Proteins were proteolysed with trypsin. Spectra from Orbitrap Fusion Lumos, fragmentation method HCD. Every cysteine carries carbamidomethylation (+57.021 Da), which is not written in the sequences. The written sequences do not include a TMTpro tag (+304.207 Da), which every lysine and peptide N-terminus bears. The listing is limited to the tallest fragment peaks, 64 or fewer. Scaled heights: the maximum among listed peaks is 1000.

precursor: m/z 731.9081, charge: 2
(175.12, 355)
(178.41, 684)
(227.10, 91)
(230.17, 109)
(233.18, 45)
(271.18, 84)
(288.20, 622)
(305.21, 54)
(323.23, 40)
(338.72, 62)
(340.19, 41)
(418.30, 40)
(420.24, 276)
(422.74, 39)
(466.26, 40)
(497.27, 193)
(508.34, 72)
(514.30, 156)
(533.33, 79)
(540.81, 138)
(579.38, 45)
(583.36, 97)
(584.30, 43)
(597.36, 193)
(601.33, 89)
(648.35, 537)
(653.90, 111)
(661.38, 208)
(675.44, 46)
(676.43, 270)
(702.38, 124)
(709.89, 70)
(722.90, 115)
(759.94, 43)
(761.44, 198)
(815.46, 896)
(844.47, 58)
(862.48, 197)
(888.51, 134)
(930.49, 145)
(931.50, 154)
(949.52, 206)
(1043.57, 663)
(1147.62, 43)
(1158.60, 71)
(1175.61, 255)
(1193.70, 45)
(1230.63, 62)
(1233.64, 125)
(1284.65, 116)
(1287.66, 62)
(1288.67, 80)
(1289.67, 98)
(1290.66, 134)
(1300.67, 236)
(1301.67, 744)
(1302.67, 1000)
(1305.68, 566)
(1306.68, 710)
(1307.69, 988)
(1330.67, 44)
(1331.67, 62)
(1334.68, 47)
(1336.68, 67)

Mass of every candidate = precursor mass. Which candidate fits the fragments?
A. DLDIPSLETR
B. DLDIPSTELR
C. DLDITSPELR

DLDITSPELR, choice C. Match counts for b and y ions: 10 for A, 12 for B and 15 for C.

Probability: 0.99
Identified fragments: [(175.12, "y1"), (227.10, "internal-PE"), (271.18, "y2-NH3"), (288.20, "y2"), (305.21, "tag ion"), (340.19, "internal-PEL"), (420.24, "b1"), (497.27, "y4-NH3"), (514.30, "y4"), (533.33, "b2"), (584.30, "y5-NH3"), (601.33, "y5"), (648.35, "b3"), (702.38, "y6"), (722.90, "prec-H2O++"), (761.44, "b4"), (815.46, "y7"), (844.47, "b5-H2O"), (862.48, "b5"), (930.49, "y8"), (931.50, "b6-H2O"), (949.52, "b6"), (1043.57, "y9"), (1147.62, "a8"), (1175.61, "b8")]